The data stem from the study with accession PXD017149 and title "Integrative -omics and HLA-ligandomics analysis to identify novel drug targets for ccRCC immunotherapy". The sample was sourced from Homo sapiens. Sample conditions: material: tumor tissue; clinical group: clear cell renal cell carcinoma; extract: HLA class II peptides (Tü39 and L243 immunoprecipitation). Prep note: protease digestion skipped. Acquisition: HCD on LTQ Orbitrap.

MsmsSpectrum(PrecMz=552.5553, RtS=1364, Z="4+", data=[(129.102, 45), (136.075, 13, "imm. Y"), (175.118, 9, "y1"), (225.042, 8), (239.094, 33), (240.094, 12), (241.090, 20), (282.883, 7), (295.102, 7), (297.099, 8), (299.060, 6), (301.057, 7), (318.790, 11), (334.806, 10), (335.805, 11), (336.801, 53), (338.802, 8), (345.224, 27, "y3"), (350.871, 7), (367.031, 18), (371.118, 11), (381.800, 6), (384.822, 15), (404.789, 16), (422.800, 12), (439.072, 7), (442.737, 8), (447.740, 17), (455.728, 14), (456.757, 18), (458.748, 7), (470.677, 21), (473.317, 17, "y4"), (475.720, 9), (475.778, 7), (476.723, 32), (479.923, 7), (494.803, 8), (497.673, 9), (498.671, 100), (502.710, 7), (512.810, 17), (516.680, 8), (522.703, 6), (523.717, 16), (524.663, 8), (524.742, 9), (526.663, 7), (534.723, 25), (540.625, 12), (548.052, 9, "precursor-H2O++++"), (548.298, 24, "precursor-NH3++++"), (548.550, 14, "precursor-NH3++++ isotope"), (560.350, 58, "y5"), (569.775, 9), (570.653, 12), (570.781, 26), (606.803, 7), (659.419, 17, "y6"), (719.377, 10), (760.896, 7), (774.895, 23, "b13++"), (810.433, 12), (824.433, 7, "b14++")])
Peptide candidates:
  SNSNRYERLKATQVSKGIR: high, 90%
Elemental formula: C92H159N33O30; Theoretical neutral mass: 2206.1931 Da; Error: -0.4 ppm; Intensity explained: 22%; Cleavages seen: 5 of 18; Neutral mass: 2206.192 Da